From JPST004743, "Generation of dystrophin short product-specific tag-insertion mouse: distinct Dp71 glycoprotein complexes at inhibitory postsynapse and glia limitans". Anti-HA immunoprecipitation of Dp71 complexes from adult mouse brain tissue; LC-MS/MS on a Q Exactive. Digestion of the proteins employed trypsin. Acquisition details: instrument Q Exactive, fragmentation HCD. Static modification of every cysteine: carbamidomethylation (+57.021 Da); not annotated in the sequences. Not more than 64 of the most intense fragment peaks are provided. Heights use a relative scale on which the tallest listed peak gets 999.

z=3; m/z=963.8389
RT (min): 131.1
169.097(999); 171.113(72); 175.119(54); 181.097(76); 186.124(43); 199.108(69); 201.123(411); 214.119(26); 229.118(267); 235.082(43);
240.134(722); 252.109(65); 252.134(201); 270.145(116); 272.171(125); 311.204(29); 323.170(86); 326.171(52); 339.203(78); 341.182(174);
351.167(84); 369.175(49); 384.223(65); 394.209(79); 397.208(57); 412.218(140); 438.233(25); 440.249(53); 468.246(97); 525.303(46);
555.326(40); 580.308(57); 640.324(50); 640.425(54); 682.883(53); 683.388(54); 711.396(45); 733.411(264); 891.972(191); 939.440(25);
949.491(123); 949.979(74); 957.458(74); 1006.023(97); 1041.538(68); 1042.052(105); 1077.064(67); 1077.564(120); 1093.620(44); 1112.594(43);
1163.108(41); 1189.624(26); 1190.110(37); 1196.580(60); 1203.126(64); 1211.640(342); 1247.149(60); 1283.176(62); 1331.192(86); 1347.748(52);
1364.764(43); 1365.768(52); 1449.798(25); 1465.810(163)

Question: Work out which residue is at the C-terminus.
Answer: Arginine (R).

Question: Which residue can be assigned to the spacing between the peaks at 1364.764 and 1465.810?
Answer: The interval measures 101.046 and matches threonine (T), residue mass 101.048.

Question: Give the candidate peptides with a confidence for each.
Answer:
1) VEPAAPTAAALDTTDTPGTPAATELVRPR, 99%

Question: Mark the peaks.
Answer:
- PA internal, 169.097
- PT-CO internal, 171.113
- y1, 175.119
- PT-H2O internal, 181.097
- PT internal, 199.108
- a2, 201.123
- AAA internal, 214.119
- b2, 229.118
- PAA internal, 240.134
- APT-H2O internal, 252.134
- APT internal, 270.145
- y2, 272.171
- b3, 326.171
- AAPT internal, 341.182
- EPAA internal, 369.175
- b4, 397.208
- PTAAA internal, 412.218
- PAAPT internal, 438.233
- a5, 440.249
- b5, 468.246
- PTAAAL internal, 525.303
- y10^2, 555.326
- y5, 640.425
- y13^2, 682.883
- y13^2 13C, 683.388
- y14^2, 733.411
- y17^2, 891.972
- y18^2, 949.491
- y19^2, 1006.023
- y20^2, 1041.538
- y21^2, 1077.064
- y21^2 13C, 1077.564
- y23^2, 1163.108
- y24-NH3^2, 1203.126
- y24^2, 1211.640
- y25^2, 1247.149
- y27^2, 1331.192
- y13-NH3, 1347.748
- y13, 1364.764
- y13 13C, 1365.768
- y14, 1465.810

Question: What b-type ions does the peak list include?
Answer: b2, b3, b4 and b5.

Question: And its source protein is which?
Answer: Spectrin beta chain (Sptbn4, E9PX29), residues 2198 to 2226.

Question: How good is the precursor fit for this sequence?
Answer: Error in ppm: +2.4 (calculated m/z 963.8366).

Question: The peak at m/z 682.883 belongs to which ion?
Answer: That peak, m/z 682.883, is y13^2: the last 13 residues (PGTPAATELVRPR), charge 2+.